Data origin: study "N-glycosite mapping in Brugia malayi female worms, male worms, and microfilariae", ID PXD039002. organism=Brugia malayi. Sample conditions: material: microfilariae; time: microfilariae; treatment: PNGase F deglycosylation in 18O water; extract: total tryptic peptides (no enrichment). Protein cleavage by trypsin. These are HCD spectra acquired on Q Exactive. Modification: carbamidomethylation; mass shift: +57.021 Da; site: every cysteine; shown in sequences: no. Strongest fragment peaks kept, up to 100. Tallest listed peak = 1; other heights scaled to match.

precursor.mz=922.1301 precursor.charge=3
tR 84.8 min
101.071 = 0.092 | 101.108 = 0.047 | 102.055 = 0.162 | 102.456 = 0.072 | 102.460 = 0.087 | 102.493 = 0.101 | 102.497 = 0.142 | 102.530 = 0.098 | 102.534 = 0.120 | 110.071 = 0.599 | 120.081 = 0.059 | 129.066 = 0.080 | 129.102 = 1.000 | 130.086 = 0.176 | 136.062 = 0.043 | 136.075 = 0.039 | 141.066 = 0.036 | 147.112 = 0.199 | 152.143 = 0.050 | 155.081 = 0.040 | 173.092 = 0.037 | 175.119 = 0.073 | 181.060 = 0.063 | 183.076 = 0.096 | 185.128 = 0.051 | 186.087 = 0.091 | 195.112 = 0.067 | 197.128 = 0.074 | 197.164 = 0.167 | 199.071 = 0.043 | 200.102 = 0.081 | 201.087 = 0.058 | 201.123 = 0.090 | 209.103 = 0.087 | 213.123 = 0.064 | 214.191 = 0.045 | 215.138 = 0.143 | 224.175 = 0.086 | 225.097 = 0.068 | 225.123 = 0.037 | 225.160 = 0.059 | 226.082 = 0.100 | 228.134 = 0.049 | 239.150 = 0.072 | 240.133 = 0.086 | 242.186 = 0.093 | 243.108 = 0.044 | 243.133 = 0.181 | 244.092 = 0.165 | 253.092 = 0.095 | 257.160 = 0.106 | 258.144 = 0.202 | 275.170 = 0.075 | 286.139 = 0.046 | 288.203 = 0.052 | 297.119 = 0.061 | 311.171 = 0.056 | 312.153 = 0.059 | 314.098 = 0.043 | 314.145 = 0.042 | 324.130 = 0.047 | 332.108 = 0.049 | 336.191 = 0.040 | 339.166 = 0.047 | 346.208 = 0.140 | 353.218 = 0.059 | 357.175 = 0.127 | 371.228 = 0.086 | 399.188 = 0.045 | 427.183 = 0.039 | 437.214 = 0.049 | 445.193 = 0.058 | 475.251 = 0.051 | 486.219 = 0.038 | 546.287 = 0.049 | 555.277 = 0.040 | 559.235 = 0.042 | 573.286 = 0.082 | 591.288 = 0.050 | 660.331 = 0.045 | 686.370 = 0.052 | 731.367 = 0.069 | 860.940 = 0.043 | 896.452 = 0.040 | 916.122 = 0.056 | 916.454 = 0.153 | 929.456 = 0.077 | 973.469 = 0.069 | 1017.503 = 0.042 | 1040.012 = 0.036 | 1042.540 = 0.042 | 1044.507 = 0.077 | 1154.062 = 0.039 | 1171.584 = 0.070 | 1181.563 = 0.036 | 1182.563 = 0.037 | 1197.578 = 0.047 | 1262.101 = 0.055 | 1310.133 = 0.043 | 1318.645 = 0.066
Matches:
1) KLESDINELEIALDHANQANAEAQK | 99%
PTMs: none | Chemical formula: C116H190N34O44 | Precursor mass error: +0.3 ppm | Share of listed intensity explained: 59% | Bond coverage: 19 of 24 | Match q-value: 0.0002 | Neutral mass: 2763.368 Da | Order taken from the database: N7-E8, I11-D14, N17-Q18
Peak labels: 101.071 is Imm-Q | 101.108 is a(1) | 102.055 is Imm-E | 110.071 is Imm-H | 129.102 is y(1)-H2O | 130.086 is y(1)-NH3 | 147.112 is y(1) | 214.191 is a(2) | 224.175 is b(2)-H2O | 225.160 is b(2)-NH3 | 242.186 is b(2) | 257.160 is y(2)-H2O | 258.144 is y(2)-NH3 | 275.170 is y(2) | 314.098 is int(ESD-H2O) | 314.145 is int(ANQ) | 324.130 is int(DHA) | 332.108 is int(ESD) | 339.166 is int(INE-H2O) | 346.208 is y(3) | 353.218 is b(3)-H2O | 357.175 is int(INE) | 371.228 is b(3) | 437.214 is int(ALDH) | 445.193 is int(LESD) | 475.251 is y(4) | 486.219 is int(NELE) | 546.287 is y(5) | 555.277 is b(5)-H2O | 573.286 is b(5) | 591.288 is y(11)++ | 660.331 is y(6) | 686.370 is b(6) | 731.367 is y(7) | 860.940 is b(15)++ | 896.452 is b(16)++ | 916.122 is prec-H2O+++ | 916.454 is prec-NH3+++ | 929.456 is b(8) | 973.469 is y(9) | 1017.503 is b(18)++ | 1040.012 is y(19)++ | 1042.540 is b(9) | 1044.507 is y(10) | 1154.062 is y(21)++ | 1171.584 is b(10) | 1181.563 is y(11) | 1182.563 is y(11) 13C | 1197.578 is y(22)++ | 1262.101 is y(23)++ | 1310.133 is y(24)-NH3++ | 1318.645 is y(24)++